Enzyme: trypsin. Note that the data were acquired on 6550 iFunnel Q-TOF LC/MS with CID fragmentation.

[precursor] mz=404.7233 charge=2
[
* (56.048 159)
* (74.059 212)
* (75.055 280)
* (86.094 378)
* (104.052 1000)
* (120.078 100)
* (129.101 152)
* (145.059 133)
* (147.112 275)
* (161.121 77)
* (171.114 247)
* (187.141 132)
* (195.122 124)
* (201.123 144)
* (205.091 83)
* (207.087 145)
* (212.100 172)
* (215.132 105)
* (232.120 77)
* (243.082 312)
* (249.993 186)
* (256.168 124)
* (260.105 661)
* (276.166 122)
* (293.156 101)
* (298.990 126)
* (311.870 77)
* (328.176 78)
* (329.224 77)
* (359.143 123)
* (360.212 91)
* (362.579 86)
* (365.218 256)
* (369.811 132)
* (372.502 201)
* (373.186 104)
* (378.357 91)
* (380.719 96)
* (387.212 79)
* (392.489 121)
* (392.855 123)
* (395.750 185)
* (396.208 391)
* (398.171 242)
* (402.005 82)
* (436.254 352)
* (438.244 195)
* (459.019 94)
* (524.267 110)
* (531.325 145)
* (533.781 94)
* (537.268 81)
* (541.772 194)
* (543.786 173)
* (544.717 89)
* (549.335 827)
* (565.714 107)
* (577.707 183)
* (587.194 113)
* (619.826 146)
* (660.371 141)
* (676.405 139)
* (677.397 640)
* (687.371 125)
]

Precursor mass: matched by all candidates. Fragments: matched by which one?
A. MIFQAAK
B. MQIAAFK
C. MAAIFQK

B, peptide MQIAAFK.

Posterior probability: 0.98
What each peak is: 104.052 immonium M; 549.335 y5; 260.105 b2; 677.397 y6; 396.208 prec-NH3++; 86.094 immonium L/I; 436.254 y4; 243.082 b2-NH3; 147.112 y1; 365.218 y3; 129.101 y1-H2O; 660.371 y6-NH3; 373.186 b3; 120.078 immonium F